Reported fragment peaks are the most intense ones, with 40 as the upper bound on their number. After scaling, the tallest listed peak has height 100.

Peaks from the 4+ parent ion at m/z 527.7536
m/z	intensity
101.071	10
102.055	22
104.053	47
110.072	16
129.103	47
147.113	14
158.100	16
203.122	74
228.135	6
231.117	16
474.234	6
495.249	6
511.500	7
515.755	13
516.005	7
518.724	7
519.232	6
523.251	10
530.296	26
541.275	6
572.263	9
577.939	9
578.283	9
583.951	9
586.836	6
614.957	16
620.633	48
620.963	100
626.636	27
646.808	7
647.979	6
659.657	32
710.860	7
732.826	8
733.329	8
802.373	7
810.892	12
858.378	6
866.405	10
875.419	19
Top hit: MVQEAEKYKSEDEEHKK
Conf.: fairly high
Could also be: -
PTMs: none
Chemical formula: C89H142N24O33S
Theoretical neutral mass: 2106.9892 Da
Precursor error: -1.8 ppm
Matched intensity: 55%
Bonds covered: 7 of 16
Observed mass: 2106.985 Da
Order not fixed by the main ion series: A5-E6, Y8-K16
Matched peaks: 101.071 [imm Q]; 102.055 [imm E]; 104.053 [imm M]; 110.072 [imm H]; 129.103 [y1-H2O]; 147.113 [y1]; 203.122 [a2]; 228.135 [VQ internal]; 231.117 [b2]; 474.234 [y11^3]; 523.251 [p-H2O^4]; 583.951 [y14^3]; 626.636 [y15^3]; 646.808 [y10^2]; 659.657 [y16^3]; 710.860 [y11^2]; 802.373 [y13-NH3^2]; 810.892 [y13^2]; 866.405 [y14-H2O^2]; 875.419 [y14^2]

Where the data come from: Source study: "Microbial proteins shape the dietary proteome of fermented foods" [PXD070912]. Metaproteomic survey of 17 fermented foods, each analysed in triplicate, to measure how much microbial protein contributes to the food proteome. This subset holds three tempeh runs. Experimental condition: material: tempeh; extract: SDS lysate, S-Trap tryptic peptides. The protease here was trypsin. Acquisition: HCD on Orbitrap Exploris 480.